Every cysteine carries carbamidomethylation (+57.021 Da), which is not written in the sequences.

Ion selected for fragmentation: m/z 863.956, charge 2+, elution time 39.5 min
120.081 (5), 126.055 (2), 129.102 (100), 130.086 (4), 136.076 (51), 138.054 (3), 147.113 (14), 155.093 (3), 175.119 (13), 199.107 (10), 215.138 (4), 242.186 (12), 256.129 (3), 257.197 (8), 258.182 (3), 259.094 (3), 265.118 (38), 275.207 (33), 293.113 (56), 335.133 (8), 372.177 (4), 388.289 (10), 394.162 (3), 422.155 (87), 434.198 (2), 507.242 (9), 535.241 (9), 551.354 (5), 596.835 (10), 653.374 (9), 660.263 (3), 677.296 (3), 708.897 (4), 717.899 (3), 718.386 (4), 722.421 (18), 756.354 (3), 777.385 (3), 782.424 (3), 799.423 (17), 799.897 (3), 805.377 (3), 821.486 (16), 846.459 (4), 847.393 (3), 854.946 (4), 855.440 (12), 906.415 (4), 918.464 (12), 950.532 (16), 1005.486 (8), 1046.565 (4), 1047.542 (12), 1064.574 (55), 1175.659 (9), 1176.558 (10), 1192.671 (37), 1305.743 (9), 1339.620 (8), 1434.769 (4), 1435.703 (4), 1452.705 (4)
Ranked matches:
  YEEIKNEVGNYIKK, 99%
Elemental formula: C78H123N19O25
Share of listed intensity explained: 88%
Observed mass: 1725.897 Da
Residues the ladder does not order: G9-N10
Marked peaks: 129.102 y1-H2O | 422.155 b3 | 293.113 b2 | 1064.574 y9 | 136.076 imm. Y | 265.118 a2 | 1192.671 y10 | 275.207 y2 | 722.421 y6 | 821.486 y7 | 950.532 y8 | 147.113 y1 | 855.440 precursor-NH3++ | 242.186 internal-IK | 1047.542 y9-NH3 | 1176.558 b10 | 596.835 y10++ | 388.289 y3 | 535.241 b4 | 507.242 a4 | 653.374 y11++ | 1305.743 y11 | 1175.659 y10-NH3 | 1339.620 b11 | 257.197 y2-H2O | 1005.486 b8 | 335.133 internal-GNY | 551.354 y4 | 1434.769 y12 | 906.415 b7 | 130.086 y1-NH3 | 854.946 precursor-H2O++ | 708.897 y12-H2O++ | 1452.705 b12 | 1046.565 y9-H2O | 372.177 internal-EEI | 717.899 y12++ | 777.385 b6 | 259.094 internal-EE | 258.182 y2-NH3 | 394.162 a3 | 782.424 y13++

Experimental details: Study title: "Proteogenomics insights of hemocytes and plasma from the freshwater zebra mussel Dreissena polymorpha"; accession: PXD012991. Source organism: Dreissena polymorpha. The peptides result from digestion with trypsin. Instrument: Q Exactive.